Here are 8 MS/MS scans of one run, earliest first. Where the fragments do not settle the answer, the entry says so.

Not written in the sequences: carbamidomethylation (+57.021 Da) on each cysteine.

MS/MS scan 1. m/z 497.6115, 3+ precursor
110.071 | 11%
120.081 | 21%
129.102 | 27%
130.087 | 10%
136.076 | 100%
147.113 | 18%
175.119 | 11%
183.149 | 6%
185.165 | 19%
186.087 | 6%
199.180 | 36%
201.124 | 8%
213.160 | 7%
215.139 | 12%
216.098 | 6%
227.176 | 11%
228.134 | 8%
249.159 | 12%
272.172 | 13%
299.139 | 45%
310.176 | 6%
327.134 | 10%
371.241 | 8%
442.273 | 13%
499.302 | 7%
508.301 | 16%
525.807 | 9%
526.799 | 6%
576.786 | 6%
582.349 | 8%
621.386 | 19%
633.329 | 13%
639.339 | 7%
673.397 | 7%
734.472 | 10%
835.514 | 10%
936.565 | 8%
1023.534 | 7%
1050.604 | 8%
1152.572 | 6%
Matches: {"YYINTTILHVPR isolated at M+1": "high"}
Identified fragments:
110.071 | 11% "H immonium"
120.081 | 21% "unknown"
129.102 | 27% "unknown"
130.087 | 10% "unknown"
136.076 | 100% "Y immonium"
147.113 | 18% "unknown"
175.119 | 11% "y1"
183.149 | 6% "unknown"
185.165 | 19% "unknown"
186.087 | 6% "unknown"
199.180 | 36% "IL-CO internal"
201.124 | 8% "unknown"
213.160 | 7% "unknown"
215.139 | 12% "TI internal"
216.098 | 6% "NT internal"
227.176 | 11% "IL internal"
228.134 | 8% "IN internal"
249.159 | 12% "unknown"
272.172 | 13% "y2"
299.139 | 45% "a2"
310.176 | 6% "unknown"
327.134 | 10% "b2"
371.241 | 8% "y3"
442.273 | 13% "unknown"
499.302 | 7% "unknown"
508.301 | 16% "y4"
525.807 | 9% "y9^2+"
526.799 | 6% "unknown"
576.786 | 6% "unknown"
582.349 | 8% "y10^2+"
621.386 | 19% "y5"
633.329 | 13% "unknown"
639.339 | 7% "unknown"
673.397 | 7% "unknown"
734.472 | 10% "y6"
835.514 | 10% "y7"
936.565 | 8% "y8"
1023.534 | 7% "unknown"
1050.604 | 8% "y9"
1152.572 | 6% "unknown"

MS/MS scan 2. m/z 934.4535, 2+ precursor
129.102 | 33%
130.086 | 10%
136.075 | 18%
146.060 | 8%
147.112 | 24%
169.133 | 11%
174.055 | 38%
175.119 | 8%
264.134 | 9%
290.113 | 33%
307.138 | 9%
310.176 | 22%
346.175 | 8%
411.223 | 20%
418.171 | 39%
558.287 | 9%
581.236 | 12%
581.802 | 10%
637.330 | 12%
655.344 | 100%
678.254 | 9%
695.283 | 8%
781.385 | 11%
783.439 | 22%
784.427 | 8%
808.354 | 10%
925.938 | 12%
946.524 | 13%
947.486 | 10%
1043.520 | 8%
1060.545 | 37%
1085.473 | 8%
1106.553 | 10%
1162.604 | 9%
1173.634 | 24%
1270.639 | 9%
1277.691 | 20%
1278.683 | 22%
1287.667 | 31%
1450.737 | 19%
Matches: {"AW(+31.99)QYNLNYKPFTYK": "fairly high"}
Identified fragments:
129.102 | 33% "y1-H2O"
130.086 | 10% "y1-NH3"
136.075 | 18% "Y immonium"
146.060 | 8% "unknown"
147.112 | 24% "y1"
169.133 | 11% "unknown"
174.055 | 38% "unknown"
175.119 | 8% "unknown"
264.134 | 9% "unknown"
290.113 | 33% "b2"
307.138 | 9% "unknown"
310.176 | 22% "y2"
346.175 | 8% "PFT internal"
411.223 | 20% "y3"
418.171 | 39% "b3"
558.287 | 9% "y4"
581.236 | 12% "b4"
581.802 | 10% "unknown"
637.330 | 12% "y5-H2O"
655.344 | 100% "y5"
678.254 | 9% "b5-NH3"
695.283 | 8% "b5"
781.385 | 11% "y12-NH3^2+"
783.439 | 22% "y6"
784.427 | 8% "unknown"
808.354 | 10% "b6"
925.938 | 12% "precursor-NH3^2+"
946.524 | 13% "unknown"
947.486 | 10% "unknown"
1043.520 | 8% "y8-NH3"
1060.545 | 37% "y8"
1085.473 | 8% "b8"
1106.553 | 10% "unknown"
1162.604 | 9% "unknown"
1173.634 | 24% "y9"
1270.639 | 9% "y10-NH3"
1277.691 | 20% "unknown"
1278.683 | 22% "unknown"
1287.667 | 31% "y10"
1450.737 | 19% "y11"

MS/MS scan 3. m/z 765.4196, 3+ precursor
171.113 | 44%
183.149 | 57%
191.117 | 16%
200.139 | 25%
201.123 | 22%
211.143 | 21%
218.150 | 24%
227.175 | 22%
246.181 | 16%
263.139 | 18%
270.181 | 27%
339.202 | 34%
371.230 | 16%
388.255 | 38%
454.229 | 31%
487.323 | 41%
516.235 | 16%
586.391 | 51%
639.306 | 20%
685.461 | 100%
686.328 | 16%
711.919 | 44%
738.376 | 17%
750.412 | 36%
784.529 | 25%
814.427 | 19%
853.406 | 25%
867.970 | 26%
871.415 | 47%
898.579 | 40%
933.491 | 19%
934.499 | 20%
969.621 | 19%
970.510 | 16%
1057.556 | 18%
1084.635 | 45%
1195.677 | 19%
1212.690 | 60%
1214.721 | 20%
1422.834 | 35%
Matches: {"GLVTDEAGQPIQDANVVVVGIAK isolated at M+1": "high"}
Identified fragments:
171.113 | 44% "b2"
183.149 | 57% "PI-CO internal"
191.117 | 16% "unknown"
200.139 | 25% "y2-H2O"
201.123 | 22% "y2-NH3"
211.143 | 21% "PI internal"
218.150 | 24% "y2"
227.175 | 22% "unknown"
246.181 | 16% "unknown"
263.139 | 18% "unknown"
270.181 | 27% "b3"
339.202 | 34% "QPI internal"
371.230 | 16% "b4"
388.255 | 38% "y4"
454.229 | 31% "PIQD internal"
487.323 | 41% "y5"
516.235 | 16% "unknown"
586.391 | 51% "y6"
639.306 | 20% "PIQDAN internal"
685.461 | 100% "y7"
686.328 | 16% "unknown"
711.919 | 44% "y14^2+"
738.376 | 17% "unknown"
750.412 | 36% "unknown"
784.529 | 25% "y8"
814.427 | 19% "unknown"
853.406 | 25% "b9-H2O"
867.970 | 26% "unknown"
871.415 | 47% "b9"
898.579 | 40% "y9"
933.491 | 19% "unknown"
934.499 | 20% "unknown"
969.621 | 19% "unknown"
970.510 | 16% "unknown"
1057.556 | 18% "unknown"
1084.635 | 45% "y11"
1195.677 | 19% "y12-NH3"
1212.690 | 60% "y12"
1214.721 | 20% "unknown"
1422.834 | 35% "y14"

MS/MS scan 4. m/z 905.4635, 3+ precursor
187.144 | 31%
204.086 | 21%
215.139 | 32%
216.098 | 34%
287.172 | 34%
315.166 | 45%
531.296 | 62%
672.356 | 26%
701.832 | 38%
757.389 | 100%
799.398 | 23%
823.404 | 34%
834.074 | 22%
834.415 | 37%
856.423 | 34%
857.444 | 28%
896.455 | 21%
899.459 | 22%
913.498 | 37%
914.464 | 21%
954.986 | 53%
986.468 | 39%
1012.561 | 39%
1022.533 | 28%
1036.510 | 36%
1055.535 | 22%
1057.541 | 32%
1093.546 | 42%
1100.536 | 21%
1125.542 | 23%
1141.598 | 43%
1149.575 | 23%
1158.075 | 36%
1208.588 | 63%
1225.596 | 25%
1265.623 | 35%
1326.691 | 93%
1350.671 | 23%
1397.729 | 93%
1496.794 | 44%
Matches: {"LALTENYTSELQSQLGESRGELFK isolated at M+1": "fairly high"}
Identified fragments:
187.144 | 31% "unknown"
204.086 | 21% "unknown"
215.139 | 32% "unknown"
216.098 | 34% "unknown"
287.172 | 34% "unknown"
315.166 | 45% "unknown"
531.296 | 62% "unknown"
672.356 | 26% "unknown"
701.832 | 38% "unknown"
757.389 | 100% "unknown"
799.398 | 23% "unknown"
823.404 | 34% "unknown"
834.074 | 22% "unknown"
834.415 | 37% "unknown"
856.423 | 34% "unknown"
857.444 | 28% "unknown"
896.455 | 21% "unknown"
899.459 | 22% "precursor-NH3^3+"
913.498 | 37% "unknown"
914.464 | 21% "unknown"
954.986 | 53% "y17^2+"
986.468 | 39% "unknown"
1012.561 | 39% "unknown"
1022.533 | 28% "y9"
1036.510 | 36% "y18^2+"
1055.535 | 22% "unknown"
1057.541 | 32% "unknown"
1093.546 | 42% "y19^2+"
1100.536 | 21% "unknown"
1125.542 | 23% "unknown"
1141.598 | 43% "unknown"
1149.575 | 23% "unknown"
1158.075 | 36% "y20^2+"
1208.588 | 63% "y21^2+"
1225.596 | 25% "unknown"
1265.623 | 35% "unknown"
1326.691 | 93% "unknown"
1350.671 | 23% "unknown"
1397.729 | 93% "unknown"
1496.794 | 44% "unknown"

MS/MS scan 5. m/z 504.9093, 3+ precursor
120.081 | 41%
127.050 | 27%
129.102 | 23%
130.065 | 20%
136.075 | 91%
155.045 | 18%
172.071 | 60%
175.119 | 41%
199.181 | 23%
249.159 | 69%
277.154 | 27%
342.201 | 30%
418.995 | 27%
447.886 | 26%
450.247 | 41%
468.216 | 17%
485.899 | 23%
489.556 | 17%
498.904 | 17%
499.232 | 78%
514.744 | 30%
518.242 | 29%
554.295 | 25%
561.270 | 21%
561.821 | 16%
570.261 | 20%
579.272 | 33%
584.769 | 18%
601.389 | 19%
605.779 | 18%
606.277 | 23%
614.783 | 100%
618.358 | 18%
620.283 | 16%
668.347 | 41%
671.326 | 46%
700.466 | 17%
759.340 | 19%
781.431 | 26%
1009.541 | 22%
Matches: {"GNIAEALLNEGFAR + a calcium ion in place of two protons (+37.947 Da) (site open)": "low"}
Identified fragments:
120.081 | 41% "F immonium"
127.050 | 27% "unknown"
129.102 | 23% "unknown"
130.065 | 20% "unknown"
136.075 | 91% "unknown"
155.045 | 18% "b2-NH3"
172.071 | 60% "b2"
175.119 | 41% "y1"
199.181 | 23% "unknown"
249.159 | 69% "unknown"
277.154 | 27% "unknown"
342.201 | 30% "unknown"
418.995 | 27% "unknown"
447.886 | 26% "y12^3+"
450.247 | 41% "y4"
468.216 | 17% "unknown"
485.899 | 23% "y13^3+"
489.556 | 17% "unknown"
498.904 | 17% "precursor-H2O^3+"
499.232 | 78% "precursor-NH3^3+"
514.744 | 30% "y9^2+"
518.242 | 29% "unknown"
554.295 | 25% "unknown"
561.270 | 21% "unknown"
561.821 | 16% "unknown"
570.261 | 20% "y10-H2O^2+"
579.272 | 33% "unknown"
584.769 | 18% "unknown"
601.389 | 19% "unknown"
605.779 | 18% "y11-H2O^2+"
606.277 | 23% "y11-NH3^2+"
614.783 | 100% "y11^2+"
618.358 | 18% "unknown"
620.283 | 16% "unknown"
668.347 | 41% "unknown"
671.326 | 46% "y12^2+"
700.466 | 17% "unknown"
759.340 | 19% "unknown"
781.431 | 26% "unknown"
1009.541 | 22% "unknown"

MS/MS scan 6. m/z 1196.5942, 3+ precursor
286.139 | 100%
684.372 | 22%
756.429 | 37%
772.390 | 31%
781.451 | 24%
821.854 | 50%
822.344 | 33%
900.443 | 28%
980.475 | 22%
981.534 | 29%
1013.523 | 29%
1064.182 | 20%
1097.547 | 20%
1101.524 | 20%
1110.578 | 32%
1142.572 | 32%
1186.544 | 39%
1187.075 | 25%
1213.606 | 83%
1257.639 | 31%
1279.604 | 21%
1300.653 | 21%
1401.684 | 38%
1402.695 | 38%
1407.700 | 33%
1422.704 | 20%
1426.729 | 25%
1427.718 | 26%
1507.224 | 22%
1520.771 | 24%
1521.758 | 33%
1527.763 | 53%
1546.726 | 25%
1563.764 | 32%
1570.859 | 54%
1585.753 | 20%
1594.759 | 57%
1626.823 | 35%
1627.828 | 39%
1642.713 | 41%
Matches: {"AEVVREPSIEFCNAQDIVTNVAEIQSFDLYK isolated at M+3": "low", "AEVVREPSIEFCN(+0.98)AQDIVTNVAEIQSFDLYK isolated at M+2": "very low", "AEVVREPSIEFCNAQ(+0.98)DIVTNVAEIQSFDLYK isolated at M+2": "very low"}
Either deamidation, or the instrument picked a heavier isotope.
Identified fragments under the best match:
286.139 | 100% "unknown"
684.372 | 22% "b6"
756.429 | 37% "unknown"
772.390 | 31% "y6"
781.451 | 24% "unknown"
821.854 | 50% "unknown"
822.344 | 33% "unknown"
900.443 | 28% "y7"
980.475 | 22% "unknown"
981.534 | 29% "b9"
1013.523 | 29% "y8"
1064.182 | 20% "unknown"
1097.547 | 20% "unknown"
1101.524 | 20% "unknown"
1110.578 | 32% "b10"
1142.572 | 32% "y9"
1186.544 | 39% "unknown"
1187.075 | 25% "unknown"
1213.606 | 83% "y10"
1257.639 | 31% "b11"
1279.604 | 21% "unknown"
1300.653 | 21% "unknown"
1401.684 | 38% "unknown"
1402.695 | 38% "y24^2+"
1407.700 | 33% "unknown"
1422.704 | 20% "unknown"
1426.729 | 25% "y12"
1427.718 | 26% "unknown"
1507.224 | 22% "y26-NH3^2+"
1520.771 | 24% "unknown"
1521.758 | 33% "unknown"
1527.763 | 53% "y13"
1546.726 | 25% "unknown"
1563.764 | 32% "unknown"
1570.859 | 54% "unknown"
1585.753 | 20% "b14-NH3"
1594.759 | 57% "unknown"
1626.823 | 35% "y14"
1627.828 | 39% "y14 13C"
1642.713 | 41% "unknown"

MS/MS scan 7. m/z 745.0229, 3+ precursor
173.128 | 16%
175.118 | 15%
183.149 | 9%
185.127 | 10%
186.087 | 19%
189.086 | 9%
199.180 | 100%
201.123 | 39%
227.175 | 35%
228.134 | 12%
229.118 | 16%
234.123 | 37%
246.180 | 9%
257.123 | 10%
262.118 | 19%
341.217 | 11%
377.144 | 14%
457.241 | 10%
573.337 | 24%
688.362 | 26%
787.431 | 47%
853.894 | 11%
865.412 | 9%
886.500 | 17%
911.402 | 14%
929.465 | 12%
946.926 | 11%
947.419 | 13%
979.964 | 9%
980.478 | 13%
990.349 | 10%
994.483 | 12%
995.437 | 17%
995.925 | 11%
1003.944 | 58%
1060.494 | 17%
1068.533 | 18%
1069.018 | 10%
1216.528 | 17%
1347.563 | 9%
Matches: {"IINADSDFFGNMVVDAANAVK, carrying a sodium ion in place of a proton (+21.982 Da) at an undetermined site": "fairly high"}
Identified fragments:
173.128 | 16% "unknown"
175.118 | 15% "unknown"
183.149 | 9% "unknown"
185.127 | 10% "unknown"
186.087 | 19% "NA internal"
189.086 | 9% "unknown"
199.180 | 100% "a2"
201.123 | 39% "unknown"
227.175 | 35% "b2"
228.134 | 12% "IN internal"
229.118 | 16% "unknown"
234.123 | 37% "unknown"
246.180 | 9% "y2"
257.123 | 10% "AAN internal"
262.118 | 19% "unknown"
341.217 | 11% "b3"
377.144 | 14% "unknown"
457.241 | 10% "unknown"
573.337 | 24% "y6"
688.362 | 26% "y7"
787.431 | 47% "y8"
853.894 | 11% "y16^2+"
865.412 | 9% "unknown"
886.500 | 17% "y9"
911.402 | 14% "y17^2+"
929.465 | 12% "unknown"
946.926 | 11% "y18^2+"
947.419 | 13% "unknown"
979.964 | 9% "unknown"
980.478 | 13% "unknown"
990.349 | 10% "unknown"
994.483 | 12% "unknown"
995.437 | 17% "y19-NH3^2+"
995.925 | 11% "unknown"
1003.944 | 58% "y19^2+"
1060.494 | 17% "y20^2+"
1068.533 | 18% "unknown"
1069.018 | 10% "unknown"
1216.528 | 17% "b11"
1347.563 | 9% "b12"

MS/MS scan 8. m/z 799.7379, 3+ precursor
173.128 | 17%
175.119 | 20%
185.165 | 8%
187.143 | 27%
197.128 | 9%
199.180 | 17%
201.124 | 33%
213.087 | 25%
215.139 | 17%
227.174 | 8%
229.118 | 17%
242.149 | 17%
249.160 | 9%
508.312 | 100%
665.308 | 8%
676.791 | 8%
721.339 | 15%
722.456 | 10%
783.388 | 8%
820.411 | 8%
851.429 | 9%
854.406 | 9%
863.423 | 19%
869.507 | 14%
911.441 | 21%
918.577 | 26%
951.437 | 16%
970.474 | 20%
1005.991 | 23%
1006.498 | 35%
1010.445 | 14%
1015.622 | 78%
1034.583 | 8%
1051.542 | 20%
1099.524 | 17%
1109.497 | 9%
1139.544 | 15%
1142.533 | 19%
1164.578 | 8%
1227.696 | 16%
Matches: {"LSWADVHFAAIAELINNFSEK plus a sodium ion in place of a proton (+21.982 Da), site not determined": "low"}
Identified fragments:
173.128 | 17% "a2"
175.119 | 20% "unknown"
185.165 | 8% "unknown"
187.143 | 27% "unknown"
197.128 | 9% "unknown"
199.180 | 17% "unknown"
201.124 | 33% "b2"
213.087 | 25% "unknown"
215.139 | 17% "unknown"
227.174 | 8% "unknown"
229.118 | 17% "unknown"
242.149 | 17% "unknown"
249.160 | 9% "unknown"
508.312 | 100% "unknown"
665.308 | 8% "unknown"
676.791 | 8% "unknown"
721.339 | 15% "unknown"
722.456 | 10% "unknown"
783.388 | 8% "unknown"
820.411 | 8% "unknown"
851.429 | 9% "y7"
854.406 | 9% "y15-H2O^2+"
863.423 | 19% "y15^2+"
869.507 | 14% "unknown"
911.441 | 21% "unknown"
918.577 | 26% "unknown"
951.437 | 16% "unknown"
970.474 | 20% "y17^2+"
1005.991 | 23% "y18^2+"
1006.498 | 35% "y18^2+ 13C"
1010.445 | 14% "unknown"
1015.622 | 78% "unknown"
1034.583 | 8% "unknown"
1051.542 | 20% "unknown"
1099.524 | 17% "unknown"
1109.497 | 9% "unknown"
1139.544 | 15% "unknown"
1142.533 | 19% "y20^2+"
1164.578 | 8% "unknown"
1227.696 | 16% "unknown"

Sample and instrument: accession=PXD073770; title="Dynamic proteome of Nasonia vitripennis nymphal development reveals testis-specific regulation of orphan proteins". The origin of the sample is Nasonia vitripennis. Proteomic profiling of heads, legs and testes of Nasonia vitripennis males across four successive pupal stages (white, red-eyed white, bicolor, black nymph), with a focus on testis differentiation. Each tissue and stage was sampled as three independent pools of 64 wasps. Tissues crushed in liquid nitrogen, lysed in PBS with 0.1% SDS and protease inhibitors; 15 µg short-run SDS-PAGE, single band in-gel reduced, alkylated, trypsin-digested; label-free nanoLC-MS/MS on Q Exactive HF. The proteins had been digested by trypsin. Run on Q Exactive HF.